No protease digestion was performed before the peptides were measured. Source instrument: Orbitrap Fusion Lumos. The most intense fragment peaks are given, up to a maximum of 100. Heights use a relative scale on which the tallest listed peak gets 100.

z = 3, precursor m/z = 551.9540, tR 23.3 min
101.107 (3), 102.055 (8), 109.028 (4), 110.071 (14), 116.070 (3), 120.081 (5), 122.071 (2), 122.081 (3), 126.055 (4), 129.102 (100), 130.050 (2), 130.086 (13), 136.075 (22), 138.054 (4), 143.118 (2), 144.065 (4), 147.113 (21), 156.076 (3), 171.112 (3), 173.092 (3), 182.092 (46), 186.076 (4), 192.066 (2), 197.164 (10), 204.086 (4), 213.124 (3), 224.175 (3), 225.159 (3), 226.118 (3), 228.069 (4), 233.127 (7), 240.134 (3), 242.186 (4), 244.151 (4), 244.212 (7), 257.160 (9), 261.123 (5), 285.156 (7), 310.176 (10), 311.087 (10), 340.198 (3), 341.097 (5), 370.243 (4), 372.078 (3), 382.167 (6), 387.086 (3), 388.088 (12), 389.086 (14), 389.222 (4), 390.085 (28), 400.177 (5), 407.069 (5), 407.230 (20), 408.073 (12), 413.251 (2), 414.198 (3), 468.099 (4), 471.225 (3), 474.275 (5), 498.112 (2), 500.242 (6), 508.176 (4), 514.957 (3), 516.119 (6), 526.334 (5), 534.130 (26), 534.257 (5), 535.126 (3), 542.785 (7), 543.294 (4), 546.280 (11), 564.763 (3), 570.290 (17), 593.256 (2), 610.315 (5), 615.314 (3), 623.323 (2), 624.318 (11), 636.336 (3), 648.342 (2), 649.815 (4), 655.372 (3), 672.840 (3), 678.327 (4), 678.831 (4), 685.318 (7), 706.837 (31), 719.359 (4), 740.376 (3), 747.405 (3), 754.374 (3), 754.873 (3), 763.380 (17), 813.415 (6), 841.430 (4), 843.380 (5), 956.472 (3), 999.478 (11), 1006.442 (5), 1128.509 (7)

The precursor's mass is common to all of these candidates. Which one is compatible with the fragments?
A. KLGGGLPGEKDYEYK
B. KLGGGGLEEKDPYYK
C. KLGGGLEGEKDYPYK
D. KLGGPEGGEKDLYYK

KLGGGLEGEKDYPYK (C).

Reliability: secure
Marked peaks: y1-H2O at 129.102, y13++ at 706.837, Y immonium at 136.075, y1 at 147.113, y3 at 407.230, y14++ at 763.380, y4 at 570.290, y1-NH3 at 130.086, p-NH3+++ at 546.280, y8 at 999.478, b12++ at 624.318, y2 at 310.176, E immonium at 102.055, b11++ at 542.785, y5 at 685.318, y9 at 1128.509, int LGGG at 285.156, y6 at 813.415, y8++ at 500.242, b6 at 526.334, y11++ at 649.815, y12++ isotope at 678.831, b2 at 242.186, y12++ at 678.327, a1 at 101.107, b12-H2O++ at 615.314, b2-H2O at 224.175, y9++ at 564.763, y14-NH3++ at 754.873, b13++ at 672.840, b14++ at 754.374, b7 at 655.372, b2-NH3 at 225.159, b5 at 413.251